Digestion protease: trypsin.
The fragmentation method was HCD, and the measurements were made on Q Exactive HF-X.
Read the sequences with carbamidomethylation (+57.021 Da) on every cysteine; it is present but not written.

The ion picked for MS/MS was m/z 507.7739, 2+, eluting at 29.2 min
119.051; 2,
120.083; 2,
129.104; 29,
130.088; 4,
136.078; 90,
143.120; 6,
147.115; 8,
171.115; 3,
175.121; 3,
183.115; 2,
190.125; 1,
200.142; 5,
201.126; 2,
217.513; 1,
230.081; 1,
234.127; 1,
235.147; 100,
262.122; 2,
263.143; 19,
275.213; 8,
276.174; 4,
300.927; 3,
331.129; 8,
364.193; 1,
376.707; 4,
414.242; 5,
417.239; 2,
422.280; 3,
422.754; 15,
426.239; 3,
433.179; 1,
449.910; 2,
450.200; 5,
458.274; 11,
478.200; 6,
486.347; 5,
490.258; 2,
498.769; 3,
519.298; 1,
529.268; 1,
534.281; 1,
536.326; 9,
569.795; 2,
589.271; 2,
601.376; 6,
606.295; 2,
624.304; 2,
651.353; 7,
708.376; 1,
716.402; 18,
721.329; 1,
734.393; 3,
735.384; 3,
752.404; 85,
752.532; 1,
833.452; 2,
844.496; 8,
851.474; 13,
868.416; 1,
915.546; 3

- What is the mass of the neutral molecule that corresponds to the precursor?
  The m/z less the proton mass (1.00728), all multiplied by 2, is 1013.533 Da.

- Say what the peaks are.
  120.083	immonium F
129.104	y1-H2O
130.088	y1-NH3
136.078	immonium Y
147.115	y1
183.115	internal VT-H2O
201.126	internal VT
230.081	internal DN
234.127	internal NF-CO
235.147	a2
262.122	internal NF
263.143	b2
275.213	y2
276.174	internal FK
331.129	internal TDN
364.193	b3
376.707	y6 2+
417.239	y7-H2O 2+
422.280	y3
426.239	y7 2+
478.200	internal TDNF
498.769	prec-H2O 2+
519.298	y4-NH3
536.326	y4
651.353	y5
734.393	y6-H2O
735.384	y6-NH3
752.404	y6
833.452	y7-H2O
851.474	y7
868.416	b7

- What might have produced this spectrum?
  YVTDNFKK
Match confidence: 99%

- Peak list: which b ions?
  b2, b3 and b7.

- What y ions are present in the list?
  y1, y2, y3, y4, y5, y6 and y7.

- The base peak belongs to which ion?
  At m/z 235.147: a2, corresponding to the first 2 residues (YV), charge 1+, minus CO.